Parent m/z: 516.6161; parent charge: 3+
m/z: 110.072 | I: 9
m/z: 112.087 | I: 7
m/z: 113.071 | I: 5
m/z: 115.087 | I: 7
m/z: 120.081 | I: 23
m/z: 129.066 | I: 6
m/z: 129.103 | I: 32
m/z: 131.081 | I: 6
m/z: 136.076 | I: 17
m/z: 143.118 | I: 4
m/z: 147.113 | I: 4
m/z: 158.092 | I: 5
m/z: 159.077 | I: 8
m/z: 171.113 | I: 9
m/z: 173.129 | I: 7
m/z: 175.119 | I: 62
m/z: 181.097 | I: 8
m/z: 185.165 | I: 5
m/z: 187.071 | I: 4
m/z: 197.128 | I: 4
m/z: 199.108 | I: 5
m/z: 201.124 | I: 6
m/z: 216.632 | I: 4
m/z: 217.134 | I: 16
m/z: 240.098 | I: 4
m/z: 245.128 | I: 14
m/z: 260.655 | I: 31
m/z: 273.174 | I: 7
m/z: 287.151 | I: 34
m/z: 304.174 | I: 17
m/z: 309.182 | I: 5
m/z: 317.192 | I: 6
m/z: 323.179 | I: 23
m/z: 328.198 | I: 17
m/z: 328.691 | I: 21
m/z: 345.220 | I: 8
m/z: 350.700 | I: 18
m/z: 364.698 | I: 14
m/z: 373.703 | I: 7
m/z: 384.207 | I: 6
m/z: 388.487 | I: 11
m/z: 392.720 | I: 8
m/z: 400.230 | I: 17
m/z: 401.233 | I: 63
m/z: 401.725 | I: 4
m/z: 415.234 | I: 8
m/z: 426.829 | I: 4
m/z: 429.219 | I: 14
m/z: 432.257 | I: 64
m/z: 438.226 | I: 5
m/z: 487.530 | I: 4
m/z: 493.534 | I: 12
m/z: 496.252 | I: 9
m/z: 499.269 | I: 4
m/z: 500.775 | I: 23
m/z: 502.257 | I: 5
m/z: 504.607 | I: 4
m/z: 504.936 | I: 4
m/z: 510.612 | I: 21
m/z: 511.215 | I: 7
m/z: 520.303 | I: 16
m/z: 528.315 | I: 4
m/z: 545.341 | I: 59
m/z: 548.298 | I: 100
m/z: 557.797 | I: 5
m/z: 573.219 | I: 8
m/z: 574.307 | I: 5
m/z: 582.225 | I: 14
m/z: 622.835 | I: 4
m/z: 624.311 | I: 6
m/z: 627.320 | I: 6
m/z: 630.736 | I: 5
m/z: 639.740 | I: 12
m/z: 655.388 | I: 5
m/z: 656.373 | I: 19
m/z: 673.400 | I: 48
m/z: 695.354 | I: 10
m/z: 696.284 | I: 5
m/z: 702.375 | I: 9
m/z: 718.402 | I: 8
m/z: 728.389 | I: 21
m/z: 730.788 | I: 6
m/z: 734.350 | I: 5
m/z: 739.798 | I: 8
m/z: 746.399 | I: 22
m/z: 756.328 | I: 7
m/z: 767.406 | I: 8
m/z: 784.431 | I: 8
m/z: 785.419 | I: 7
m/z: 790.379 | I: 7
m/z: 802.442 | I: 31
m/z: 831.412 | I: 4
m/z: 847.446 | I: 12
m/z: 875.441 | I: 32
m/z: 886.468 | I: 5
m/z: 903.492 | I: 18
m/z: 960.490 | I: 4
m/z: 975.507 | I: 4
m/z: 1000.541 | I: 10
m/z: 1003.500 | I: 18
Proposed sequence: FRPFPTEQIKER
How sure: high, 99%
Close rivals: n/a
Mods: none | Calculated monoisotopic mass: 1546.8256 Da | Precursor mass error: +0.6 ppm | Share of listed intensity explained: 70% | Bond coverage: 9 of 11 | Neutral mass: 1546.826 Da | Residues whose order the peaks leave open: F1-R2, K10-E11
Assigned peaks:
* 112.09 = imm(R-NH3)
* 120.08 = imm(F)
* 158.09 = y1-NH3
* 171.11 = int PT-CO
* 175.12 = y1
* 181.10 = int PT-H2O
* 199.11 = int PT
* 216.63 = y3 2+
* 217.13 = int PF-CO
* 245.13 = int PF
* 273.17 = y4 2+
* 287.15 = b2-NH3
* 304.17 = b2
* 323.18 = b5 2+
* 328.20 = y5-H2O 2+
* 328.69 = y5-NH3 2+
* 364.70 = b6-H2O 2+
* 373.70 = b6 2+
* 384.21 = b3-NH3
* 392.72 = y6-H2O 2+
* 401.23 = b3
* 401.73 = y6 2+
* 415.23 = y3-NH3
* 429.22 = b7-H2O 2+
* 432.26 = y3
* 438.23 = b7 2+
* 500.78 = y8 2+
* 502.26 = b8 2+
* 510.61 = parent-H2O 3+
* 520.30 = a4
* 528.32 = y4-NH3
* 545.34 = y4
* 548.30 = b4
* 574.31 = y9 2+
* 655.39 = y5-H2O
* 656.37 = y5-NH3
* 673.40 = y5
* 718.40 = a6
* 728.39 = b6-H2O
* 746.40 = b6
* 784.43 = y6-H2O
* 785.42 = y6-NH3
* 802.44 = y6
* 847.45 = a7
* 875.44 = b7
* 886.47 = y7-NH3
* 903.49 = y7
* 975.51 = a8
* 1000.54 = y8
* 1003.50 = b8

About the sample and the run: organism=Moorella thermoacetica ATCC 39073. Recorded for this sample: strain: ATCC 39073; material: spores; treatment: sporulation at 55 °C; medium: meat liver agar; extract: total spore protein extract. Proteins were subjected to digestion with trypsin. These are HCD spectra acquired on Exactive Plus.